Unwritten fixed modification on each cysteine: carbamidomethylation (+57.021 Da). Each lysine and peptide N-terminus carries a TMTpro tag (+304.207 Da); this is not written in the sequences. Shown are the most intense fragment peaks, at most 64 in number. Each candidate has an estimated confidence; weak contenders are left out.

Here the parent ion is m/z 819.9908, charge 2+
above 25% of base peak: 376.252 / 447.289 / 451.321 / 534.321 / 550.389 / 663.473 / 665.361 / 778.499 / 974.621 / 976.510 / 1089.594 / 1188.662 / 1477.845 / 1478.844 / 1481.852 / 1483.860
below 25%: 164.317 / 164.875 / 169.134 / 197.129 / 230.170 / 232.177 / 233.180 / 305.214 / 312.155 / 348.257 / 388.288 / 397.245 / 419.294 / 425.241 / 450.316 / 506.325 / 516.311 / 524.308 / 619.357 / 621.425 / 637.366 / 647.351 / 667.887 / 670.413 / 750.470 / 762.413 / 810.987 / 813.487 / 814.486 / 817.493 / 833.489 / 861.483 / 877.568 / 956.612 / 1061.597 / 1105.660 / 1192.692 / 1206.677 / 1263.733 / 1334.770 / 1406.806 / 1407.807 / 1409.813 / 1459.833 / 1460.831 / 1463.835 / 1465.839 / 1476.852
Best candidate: AASMPVDIVK (prob. 99%)
Modified residues: only the fixed ones
Calculated mass: 1637.9672 Da
Error: -0.1 ppm
Matched intensity: 73%
Cleavages seen: 9 of 9
Protein: Mitochondrial 2-oxoglutarate/malate carrier protein (Slc25a11, Q9CR62)
Residues: 235-244
Precursor neutral mass: 1637.967 Da
Cleavage: one end was not made by the enzyme
Assigned peaks: y6 at 974.62, b4 at 665.36, y1 at 451.32, b7 at 976.51, b3 at 534.32, y3 at 663.47, b1 at 376.25, b9 at 1188.66, b2 at 447.29, y2 at 550.39, b8 at 1089.59, y4 at 778.50, y9 at 1263.73, y8 at 1192.69, b4-H2O at 647.35, a4 at 637.37, b6 at 861.48, tag ion at 305.21, int(PVD) at 312.16, precursor-H2O++ at 810.99, y7 at 1105.66, a1 at 348.26, b3-H2O at 516.31, int(PVDI) at 425.24, a3 at 506.33, b5 at 762.41, a2 at 419.29, y6-H2O at 956.61, a6 at 833.49, y5 at 877.57, a8 at 1061.60, int(PVDIV) at 524.31, int(PV-CO) at 169.13, int(PV) at 197.13

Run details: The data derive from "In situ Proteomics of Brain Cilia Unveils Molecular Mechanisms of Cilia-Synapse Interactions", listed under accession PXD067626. Derived from Mus musculus. Sample conditions: extract: streptavidin-enriched biotinylated proteins; fraction: fraction 7. The peptides come from proteins digested with trypsin. The method of fragmentation was HCD.